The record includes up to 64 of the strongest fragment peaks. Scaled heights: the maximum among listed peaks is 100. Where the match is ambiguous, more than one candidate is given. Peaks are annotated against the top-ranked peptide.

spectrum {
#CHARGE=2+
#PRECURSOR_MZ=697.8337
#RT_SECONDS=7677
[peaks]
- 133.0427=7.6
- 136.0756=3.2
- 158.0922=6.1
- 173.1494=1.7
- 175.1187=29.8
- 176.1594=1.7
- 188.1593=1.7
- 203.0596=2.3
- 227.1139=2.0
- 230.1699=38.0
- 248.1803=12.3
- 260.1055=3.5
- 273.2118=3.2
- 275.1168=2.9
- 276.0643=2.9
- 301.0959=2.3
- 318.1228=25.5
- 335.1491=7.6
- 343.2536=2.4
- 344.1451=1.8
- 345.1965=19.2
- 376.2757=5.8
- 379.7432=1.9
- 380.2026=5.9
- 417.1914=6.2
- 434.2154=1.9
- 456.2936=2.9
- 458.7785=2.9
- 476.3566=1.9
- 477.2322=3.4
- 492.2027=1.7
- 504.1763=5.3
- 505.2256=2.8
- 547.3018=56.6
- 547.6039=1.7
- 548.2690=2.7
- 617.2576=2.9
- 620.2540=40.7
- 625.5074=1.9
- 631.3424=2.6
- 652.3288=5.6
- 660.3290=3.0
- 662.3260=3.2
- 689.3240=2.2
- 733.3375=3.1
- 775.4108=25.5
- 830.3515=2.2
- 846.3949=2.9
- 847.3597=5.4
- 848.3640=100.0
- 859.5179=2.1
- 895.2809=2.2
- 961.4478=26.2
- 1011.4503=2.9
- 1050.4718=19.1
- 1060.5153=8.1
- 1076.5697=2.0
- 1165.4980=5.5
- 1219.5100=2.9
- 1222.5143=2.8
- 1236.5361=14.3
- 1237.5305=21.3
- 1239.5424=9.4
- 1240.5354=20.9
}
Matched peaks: [(175.1187, "y1 +R"), (335.1491, "y2 +C[+57.0215]"), (434.2154, "y3 +V"), (547.3018, "y4 +I"), (662.3260, "y5 +D"), (775.4108, "y6 +L"), (1050.4718, "y8 +C[+57.0215]D"), (345.1965, "b1 +[+229.1629]-D"), (505.2256, "b2 +C[+57.0215]"), (620.2540, "b3 +D"), (733.3375, "b4 +L"), (848.3640, "b5 +D"), (961.4478, "b6 +I"), (1060.5153, "b7 +V"), (158.0922, "y1-NH3"), (318.1228, "y2-NH3"), (417.1914, "y3-NH3"), (830.3515, "b5-H2O"), (477.2322, "a2"), (689.3240, "parent-NH3 2+"), (260.1055, "int. VC[+57.0215]"), (276.0643, "int. C[+57.0215]D"), (344.1451, "int. DLD"), (504.1763, "int. C[+57.0215]DLD"), (133.0427, "C(cam) immonium"), (230.1699, "whole tag")]
Best match: [+229.1629]-DC[+57.0215]DLDIVC[+57.0215]R
Probability: 99%
Matched intensity: 72%
Backbone bonds with an ion: 8 of 8
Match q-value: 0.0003
Neutral mass: 1393.653 Da

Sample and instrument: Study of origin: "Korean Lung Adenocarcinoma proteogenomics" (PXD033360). The sample was taken from Homo sapiens. The sample: material: lung tissue; clinical group: never-smoker lung adenocarcinoma without EGFR or ALK alteration; extract: tryptic peptides, high-pH reversed-phase fraction, global proteome; fraction: 11. Protease: trypsin. Note that the data were acquired on Q Exactive with HCD fragmentation.